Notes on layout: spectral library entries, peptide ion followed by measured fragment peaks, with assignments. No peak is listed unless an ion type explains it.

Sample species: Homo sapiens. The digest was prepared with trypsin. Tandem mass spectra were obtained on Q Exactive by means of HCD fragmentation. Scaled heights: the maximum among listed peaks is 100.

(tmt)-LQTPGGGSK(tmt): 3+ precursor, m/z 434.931
155.081 13 int. PG
212.103 8 int. PGG
230.170 76 tag ion
251.663 7 y3-H2O^2
315.259 25 a1
343.254 70 b1
366.216 11 y6^2
376.275 40 y1
443.317 13 a2
463.308 21 y2
471.312 100 b2
520.330 21 y3
544.365 28 a3
554.350 16 b3-H2O
572.360 44 b3
577.350 38 y4
616.362 9 y5-H2O
634.372 87 y5
731.423 14 y6
Probability: 0.99

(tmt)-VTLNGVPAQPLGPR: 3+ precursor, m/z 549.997
141.102 9 int. PA-CO
169.097 9 int. PA
226.119 4 int. QP
230.170 14 tag ion
255.145 5 y2-NH3
272.172 3 y2
297.156 15 int. PAQ
301.244 9 a1
312.167 10 y3-NH3
329.194 9 y3
329.238 16 b1
412.276 5 b2-H2O
418.243 4 y8^2
430.286 30 b2
442.277 4 y4
515.376 5 a3
522.303 10 y5-NH3
525.359 4 b3-H2O
539.330 44 y5
543.370 28 b3
629.419 4 a4
650.360 4 y6-NH3
657.413 32 b4
667.388 11 y6
686.440 8 a5
696.423 4 b5-H2O
714.435 84 b5
738.425 15 y7
785.508 12 a6
813.503 8 b6
818.451 3 y8-NH3
835.478 100 y8
Probability: 0.99

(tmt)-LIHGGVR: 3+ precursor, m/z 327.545
158.092 12 y1-NH3
175.119 26 y1
195.088 2 int. HG
214.119 4 int. GGV
230.170 56 tag ion
252.109 2 int. HGG
257.161 4 y2-NH3
263.148 14 y5^2
274.187 2 y2
297.202 3 b3^2
314.182 3 y3-NH3
315.259 38 a1
325.712 3 b4^2
331.209 8 y3
343.254 100 b1
354.223 2 b5^2
371.203 11 y4-NH3
388.230 69 y4
428.343 13 a2
456.338 45 b2
525.289 11 y5
Probability: 0.99